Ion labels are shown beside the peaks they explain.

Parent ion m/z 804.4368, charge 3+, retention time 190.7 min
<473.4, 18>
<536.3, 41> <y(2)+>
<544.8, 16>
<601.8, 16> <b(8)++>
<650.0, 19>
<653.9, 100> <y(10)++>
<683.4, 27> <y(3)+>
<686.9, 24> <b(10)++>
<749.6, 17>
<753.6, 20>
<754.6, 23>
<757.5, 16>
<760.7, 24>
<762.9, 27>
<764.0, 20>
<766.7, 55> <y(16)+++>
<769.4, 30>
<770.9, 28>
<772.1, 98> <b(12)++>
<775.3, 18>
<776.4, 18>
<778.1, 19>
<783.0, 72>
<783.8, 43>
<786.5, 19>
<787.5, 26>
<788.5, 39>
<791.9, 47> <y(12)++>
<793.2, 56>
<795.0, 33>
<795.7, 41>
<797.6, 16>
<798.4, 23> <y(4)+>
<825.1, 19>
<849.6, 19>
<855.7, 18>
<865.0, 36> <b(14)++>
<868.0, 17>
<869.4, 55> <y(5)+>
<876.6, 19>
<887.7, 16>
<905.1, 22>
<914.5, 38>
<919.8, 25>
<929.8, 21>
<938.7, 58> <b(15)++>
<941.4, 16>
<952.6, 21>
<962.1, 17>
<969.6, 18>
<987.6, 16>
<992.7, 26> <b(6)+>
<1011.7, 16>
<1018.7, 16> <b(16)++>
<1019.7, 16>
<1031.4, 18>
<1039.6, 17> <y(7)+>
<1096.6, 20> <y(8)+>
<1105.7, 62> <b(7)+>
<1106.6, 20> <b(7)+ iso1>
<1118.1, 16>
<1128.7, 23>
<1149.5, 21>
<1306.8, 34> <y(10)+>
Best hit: NLDK[+229.1629]EYLPIGGLADFC[+57.0215]K[+229.1629]
Reliability: 0.99
Modified residues: a TMT 6/10/11-plex tag on K4, carbamidomethylation on C16 and a TMT 6/10/11-plex tag on K17
Elemental formula: C104[13C]8H177N23[15N]2O31S
Monoisotopic mass: 2410.2972 Da
Matched intensity: 42%
Backbone bonds with an ion: 12 of 16
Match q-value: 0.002
Residues whose order the peaks leave open: L2-E5, G11-L12

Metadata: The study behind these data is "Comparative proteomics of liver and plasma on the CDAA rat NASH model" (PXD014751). Sample: Rattus norvegicus. Recorded for this sample: strain: Han Wistar (RjHan:WI); time: 12 weeks on diet; diet: CDAA and CSAA animals mixed in one TMT plex. Enzymatic digestion was performed using trypsin. These are CID spectra acquired on Orbitrap Fusion Lumos. Fragments were measured at unit resolution, so match them within 0.5 m/z.